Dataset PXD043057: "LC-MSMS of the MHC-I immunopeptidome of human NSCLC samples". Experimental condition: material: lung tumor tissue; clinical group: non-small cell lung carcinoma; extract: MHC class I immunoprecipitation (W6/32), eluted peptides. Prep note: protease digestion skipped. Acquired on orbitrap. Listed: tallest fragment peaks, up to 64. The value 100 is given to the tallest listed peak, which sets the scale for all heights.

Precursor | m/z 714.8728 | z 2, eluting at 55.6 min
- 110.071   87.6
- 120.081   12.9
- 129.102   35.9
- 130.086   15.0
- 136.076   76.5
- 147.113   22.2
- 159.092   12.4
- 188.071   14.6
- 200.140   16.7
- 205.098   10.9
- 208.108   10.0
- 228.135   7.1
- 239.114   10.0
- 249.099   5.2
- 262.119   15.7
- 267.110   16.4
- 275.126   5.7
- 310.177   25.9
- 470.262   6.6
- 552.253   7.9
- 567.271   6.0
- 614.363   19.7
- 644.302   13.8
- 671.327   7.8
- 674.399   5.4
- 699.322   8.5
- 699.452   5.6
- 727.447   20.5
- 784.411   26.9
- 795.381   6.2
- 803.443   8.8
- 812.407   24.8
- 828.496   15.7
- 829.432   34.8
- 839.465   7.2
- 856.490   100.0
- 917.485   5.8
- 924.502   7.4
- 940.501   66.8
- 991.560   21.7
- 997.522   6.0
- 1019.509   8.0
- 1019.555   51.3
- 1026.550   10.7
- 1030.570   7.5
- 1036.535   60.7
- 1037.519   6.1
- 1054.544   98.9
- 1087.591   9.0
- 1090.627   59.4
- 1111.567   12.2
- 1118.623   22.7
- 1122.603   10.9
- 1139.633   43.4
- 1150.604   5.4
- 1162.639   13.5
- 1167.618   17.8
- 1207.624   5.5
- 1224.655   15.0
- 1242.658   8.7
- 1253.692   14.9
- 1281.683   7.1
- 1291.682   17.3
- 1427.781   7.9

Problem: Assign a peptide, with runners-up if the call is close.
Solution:
1) HEERFLKNIGW | 0.99

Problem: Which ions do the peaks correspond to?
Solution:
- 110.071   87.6 [Imm-H]
- 120.081   12.9 [Imm-F]
- 129.102   35.9 [unassigned]
- 130.086   15.0 [unassigned]
- 136.076   76.5 [unassigned]
- 147.113   22.2 [unassigned]
- 159.092   12.4 [Imm-W]
- 188.071   14.6 [unassigned]
- 200.140   16.7 [unassigned]
- 205.098   10.9 [y1]
- 208.108   10.0 [unassigned]
- 228.135   7.1 [unassigned]
- 239.114   10.0 [a2]
- 249.099   5.2 [b2-H2O]
- 262.119   15.7 [y2]
- 267.110   16.4 [b2]
- 275.126   5.7 [unassigned]
- 310.177   25.9 [unassigned]
- 470.262   6.6 [unassigned]
- 552.253   7.9 [b4]
- 567.271   6.0 [unassigned]
- 614.363   19.7 [unassigned]
- 644.302   13.8 [unassigned]
- 671.327   7.8 [a5]
- 674.399   5.4 [unassigned]
- 699.322   8.5 [b5]
- 699.452   5.6 [unassigned]
- 727.447   20.5 [unassigned]
- 784.411   26.9 [a6]
- 795.381   6.2 [b6-NH3]
- 803.443   8.8 [unassigned]
- 812.407   24.8 [b6]
- 828.496   15.7 [unassigned]
- 829.432   34.8 [unassigned]
- 839.465   7.2 [unassigned]
- 856.490   100.0 [unassigned]
- 917.485   5.8 [unassigned]
- 924.502   7.4 [unassigned]
- 940.501   66.8 [b7]
- 991.560   21.7 [unassigned]
- 997.522   6.0 [unassigned]
- 1019.509   8.0 [unassigned]
- 1019.555   51.3 [unassigned]
- 1026.550   10.7 [a8]
- 1030.570   7.5 [unassigned]
- 1036.535   60.7 [b8-H2O]
- 1037.519   6.1 [b8-NH3]
- 1054.544   98.9 [b8]
- 1087.591   9.0 [unassigned]
- 1090.627   59.4 [unassigned]
- 1111.567   12.2 [unassigned]
- 1118.623   22.7 [unassigned]
- 1122.603   10.9 [unassigned]
- 1139.633   43.4 [unassigned]
- 1150.604   5.4 [b9-NH3]
- 1162.639   13.5 [y9]
- 1167.618   17.8 [unassigned]
- 1207.624   5.5 [b10-NH3]
- 1224.655   15.0 [b10]
- 1242.658   8.7 [unassigned]
- 1253.692   14.9 [unassigned]
- 1281.683   7.1 [unassigned]
- 1291.682   17.3 [y10]
- 1427.781   7.9 [unassigned]